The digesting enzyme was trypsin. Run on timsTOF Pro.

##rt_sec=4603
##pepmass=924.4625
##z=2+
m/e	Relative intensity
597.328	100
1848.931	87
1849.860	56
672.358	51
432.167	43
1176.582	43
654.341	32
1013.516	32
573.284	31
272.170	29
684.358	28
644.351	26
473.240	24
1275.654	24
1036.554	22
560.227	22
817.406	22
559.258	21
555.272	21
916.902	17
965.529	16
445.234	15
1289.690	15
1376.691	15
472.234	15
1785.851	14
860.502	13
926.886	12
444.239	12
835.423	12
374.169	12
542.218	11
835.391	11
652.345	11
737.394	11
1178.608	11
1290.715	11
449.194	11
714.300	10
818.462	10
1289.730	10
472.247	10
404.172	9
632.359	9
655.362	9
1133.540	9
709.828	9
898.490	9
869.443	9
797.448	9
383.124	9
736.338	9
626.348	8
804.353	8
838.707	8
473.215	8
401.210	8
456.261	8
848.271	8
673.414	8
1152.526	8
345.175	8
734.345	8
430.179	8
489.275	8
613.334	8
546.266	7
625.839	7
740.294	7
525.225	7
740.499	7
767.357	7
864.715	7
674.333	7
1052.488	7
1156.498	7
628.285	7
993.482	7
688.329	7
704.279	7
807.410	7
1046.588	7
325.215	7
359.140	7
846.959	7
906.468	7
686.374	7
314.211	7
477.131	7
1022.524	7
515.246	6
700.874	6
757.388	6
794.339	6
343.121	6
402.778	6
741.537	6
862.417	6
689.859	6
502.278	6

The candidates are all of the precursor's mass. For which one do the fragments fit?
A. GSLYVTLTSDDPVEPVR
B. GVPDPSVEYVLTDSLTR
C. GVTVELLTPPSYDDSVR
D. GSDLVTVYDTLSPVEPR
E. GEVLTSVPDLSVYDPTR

The peptide is GSDLVTVYDTLSPVEPR (D). Matched b and y ions per candidate: 1 for A, 0 for B, 0 for C, 14 for D and 1 for E.

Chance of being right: 0.99
Peak identities: y2 = 272.170; y3 = 401.210; y5 = 597.328; y6 = 684.358; y7 = 797.448; y8 = 898.490; y9 = 1013.516; y10 = 1176.582; y11 = 1275.654; y12 = 1376.691; b5 = 472.234; b6 = 573.284; b7 = 672.358; b8 = 835.423; b6-H2O = 555.272; b7-H2O = 654.341; b8-H2O = 817.406; a5 = 444.239